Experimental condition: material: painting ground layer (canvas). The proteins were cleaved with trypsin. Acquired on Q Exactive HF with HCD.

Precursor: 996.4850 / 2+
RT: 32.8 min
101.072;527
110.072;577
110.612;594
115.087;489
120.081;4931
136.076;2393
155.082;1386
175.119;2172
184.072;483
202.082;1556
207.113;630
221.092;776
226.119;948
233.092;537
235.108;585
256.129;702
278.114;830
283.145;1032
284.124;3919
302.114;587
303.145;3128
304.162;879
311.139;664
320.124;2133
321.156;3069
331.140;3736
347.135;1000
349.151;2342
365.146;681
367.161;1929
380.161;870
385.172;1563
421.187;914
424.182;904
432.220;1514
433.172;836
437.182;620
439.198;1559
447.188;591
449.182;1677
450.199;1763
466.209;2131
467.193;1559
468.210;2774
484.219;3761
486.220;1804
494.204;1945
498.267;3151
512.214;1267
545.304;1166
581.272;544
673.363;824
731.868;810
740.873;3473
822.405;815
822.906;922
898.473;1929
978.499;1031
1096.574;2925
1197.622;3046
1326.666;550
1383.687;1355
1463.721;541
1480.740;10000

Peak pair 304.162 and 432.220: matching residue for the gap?
Peak-to-peak difference 128.058; matches glutamine (Q), residue mass 128.059.

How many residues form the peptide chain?
Residues: 18.

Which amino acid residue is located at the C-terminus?
R, arginine.

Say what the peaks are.
175.119 y1 +R, 304.162 y2 +Q(deam), 432.220 y3 +Q, 545.304 y4 +L, 673.363 y5 +Q, 898.473 y7 +PQ, 1096.574 y9 +TP, 1197.622 y10 +T, 1326.666 y11 +E, 1383.687 y12 +G, 1480.740 y13 +P, 740.873 y13^2, 822.405 y14^2 +Y, 202.082 b3 +GGS, 349.151 b4 +F, 512.214 b5 +Y, 978.499 y8-NH3, 1463.721 y13-NH3, 731.868 y13-H2O^2, 184.072 b3-H2O, 331.140 b4-H2O, 494.204 b5-H2O, 321.156 a4, 484.219 a5, 155.082 PG internal, 207.113 SF-CO internal, 226.119 PQ internal, 235.108 SF internal, 283.145 FY-CO internal, 284.124 PGE internal, 311.139 FY internal, 385.172 PGET internal, 447.188 YPGE internal, 486.220 PGETT internal, 498.267 QQLQ internal, 101.072 immonium Q, 120.081 immonium F, 136.076 immonium Y, 822.906 y14^2+i

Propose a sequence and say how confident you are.
1. GGSFYPGETTPPQQLQQ(deam)R (confidence 95%)

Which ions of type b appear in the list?
b3, b4 and b5.

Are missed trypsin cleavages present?
None were missed.

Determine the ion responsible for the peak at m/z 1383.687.
m/z 1383.687 represents y12, namely the last 12 residues (GETTPPQQLQQR), charge 1+.

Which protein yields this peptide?
Glutenin, high molecular weight subunit PW212 (P08489, Triticum aestivum), residues 82 to 99; the same sequence is also encoded elsewhere (other genes: 20).